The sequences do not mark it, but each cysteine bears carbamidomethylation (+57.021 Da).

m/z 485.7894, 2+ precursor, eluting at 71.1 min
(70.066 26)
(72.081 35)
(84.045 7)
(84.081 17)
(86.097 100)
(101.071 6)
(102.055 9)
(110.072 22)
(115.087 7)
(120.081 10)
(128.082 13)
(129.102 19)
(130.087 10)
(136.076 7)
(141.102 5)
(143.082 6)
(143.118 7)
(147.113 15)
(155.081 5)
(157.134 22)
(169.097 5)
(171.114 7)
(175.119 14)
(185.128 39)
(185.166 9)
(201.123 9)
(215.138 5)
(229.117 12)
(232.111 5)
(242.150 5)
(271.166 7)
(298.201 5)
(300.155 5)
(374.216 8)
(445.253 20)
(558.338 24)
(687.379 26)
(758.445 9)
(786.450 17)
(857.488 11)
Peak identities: [(72.081, "immonium V"), (84.045, "immonium E-H2O"), (86.097, "immonium L/I"), (102.055, "immonium E"), (115.087, "internal AA-CO"), (143.082, "internal AA"), (143.118, "internal AV-CO"), (157.134, "a2"), (171.114, "internal AV"), (175.119, "y1"), (185.128, "b2"), (201.123, "internal VE-CO"), (229.117, "internal VE"), (300.155, "internal AVE"), (374.216, "y4"), (445.253, "y5"), (558.338, "y6"), (687.379, "y7"), (786.450, "y8"), (857.488, "y9")]
Top candidate: IAVEIAAGAR
Match confidence: secure
Modifications: none | Monoisotopic mass: 969.5607 Da | Precursor mass error: +3.6 ppm | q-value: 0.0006 | Protein: MIF-like protein mif-2 (mif-2, Q18785) | Order not shown by the fragments: A7-A9

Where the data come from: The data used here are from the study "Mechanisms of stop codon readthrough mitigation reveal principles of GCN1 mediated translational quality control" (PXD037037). The study's record names Caenorhabditis elegans and Homo sapiens. Protease for the digest: trypsin. The spectra come from Q Exactive HF, and fragmentation was by HCD.